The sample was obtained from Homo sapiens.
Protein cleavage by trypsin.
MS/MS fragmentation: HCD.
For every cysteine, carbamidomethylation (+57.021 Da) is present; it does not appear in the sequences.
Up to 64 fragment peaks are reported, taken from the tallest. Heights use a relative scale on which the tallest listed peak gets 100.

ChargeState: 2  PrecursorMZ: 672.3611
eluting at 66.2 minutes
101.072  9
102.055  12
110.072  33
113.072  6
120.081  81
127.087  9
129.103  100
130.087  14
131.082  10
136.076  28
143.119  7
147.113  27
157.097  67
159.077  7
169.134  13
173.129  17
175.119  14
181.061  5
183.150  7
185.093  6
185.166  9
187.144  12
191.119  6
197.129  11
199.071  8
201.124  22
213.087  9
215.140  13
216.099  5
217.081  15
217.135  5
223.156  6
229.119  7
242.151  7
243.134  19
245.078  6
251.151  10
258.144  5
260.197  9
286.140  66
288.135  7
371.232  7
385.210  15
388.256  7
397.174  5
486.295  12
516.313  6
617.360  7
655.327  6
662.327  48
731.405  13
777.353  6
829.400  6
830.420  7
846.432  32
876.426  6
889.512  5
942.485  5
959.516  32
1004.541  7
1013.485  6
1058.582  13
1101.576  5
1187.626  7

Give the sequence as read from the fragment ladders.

The uncharged mass of the precursor at m/z 672.3611 (2+) is 1342.708 Da.

From a start of water plus a proton (19.018), the y ions read from the C-terminal end:
y1 147.113: +128.095 = K
y2 260.197: +113.084 = L/I
y3 388.256: +128.059 = Q
y4 516.313: +128.057 = Q
y5 617.360: +101.047 = T
y6 731.405: +114.045 = N
y7 846.432: +115.027 = D
y8 959.516: +113.084 = L/I
y9 1058.582: +99.066 = V
y10 1187.626: +129.044 = E
Interval from the last y ion to the full peptide (MH+): 156.09 = maybe R, or G + V; order not shown

For the b series, read from the N-terminus and start from a proton (1.007):
b? 157.097: +156.090 = maybe R, or G + V; order not shown
b? 286.140: +129.043 = E
b? 385.210: +99.070 = V

Reading, N- to C-terminus: (156.090 Da)EVLDNTQQLK (unresolved stretches are given as masses). Leu and Ile weigh the same, so both are written L.

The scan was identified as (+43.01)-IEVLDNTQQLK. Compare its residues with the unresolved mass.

(+43.01)-I accounts for the 156.090 gap (calc. 156.090).
The whole peptide comes to 1342.709 Da, against 1342.708 measured.

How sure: 0.99
Peaks accounted for: 101.072 is Q immonium; 102.055 is E immonium; 129.103 is a1; 130.087 is y1-17; 147.113 is y1; 157.097 is b1; 201.124 is internal-EV-28; 216.099 is internal-NT; 229.119 is internal-EV; 242.151 is internal-QL; 258.144 is a2; 260.197 is y2; 286.140 is b2; 371.232 is y3-17; 385.210 is b3; 388.256 is y3; 516.313 is y4; 617.360 is y5; 731.405 is y6; 829.400 is y7-17; 846.432 is y7; 942.485 is y8-17; 959.516 is y8; 1058.582 is y9; 1187.626 is y10